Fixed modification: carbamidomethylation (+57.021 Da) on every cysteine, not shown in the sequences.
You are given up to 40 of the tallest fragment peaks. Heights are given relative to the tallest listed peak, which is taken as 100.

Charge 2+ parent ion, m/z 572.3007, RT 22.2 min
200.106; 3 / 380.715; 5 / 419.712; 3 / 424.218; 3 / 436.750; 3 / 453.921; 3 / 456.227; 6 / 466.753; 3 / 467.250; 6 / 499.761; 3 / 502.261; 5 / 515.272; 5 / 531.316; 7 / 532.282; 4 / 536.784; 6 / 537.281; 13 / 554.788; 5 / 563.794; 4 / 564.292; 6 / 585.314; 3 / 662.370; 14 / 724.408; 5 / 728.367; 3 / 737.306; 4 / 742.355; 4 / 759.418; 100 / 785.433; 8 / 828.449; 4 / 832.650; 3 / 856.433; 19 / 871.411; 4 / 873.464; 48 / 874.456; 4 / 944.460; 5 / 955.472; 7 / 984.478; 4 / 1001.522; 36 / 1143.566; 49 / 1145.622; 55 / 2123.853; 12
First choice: AAGANPMDLKR 99%
Chemical formula: C47H82N16O15S
Matched intensity: 50%
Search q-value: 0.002
Source protein: Chaperonin GroEL (groEL, A5FIV1)
Location: 107-117
Protein's organism: Flavobacterium johnsoniae
Order not shown by the fragments: D8-R11
Peak labels:
* 531.316 = y4
* 662.370 = y5
* 759.418 = y6
* 873.464 = y7
* 1001.522 = y9
* 536.784 = y10²⁺
* 200.106 = b3
* 856.433 = y7-NH3
* 984.478 = y9-NH3
* 563.794 = precursor-NH3²⁺

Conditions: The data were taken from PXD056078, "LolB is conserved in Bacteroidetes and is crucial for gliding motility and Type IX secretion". The sample material stems from Flavobacterium johnsoniae. The protease used was trypsin. Instrument: timsTOF Pro.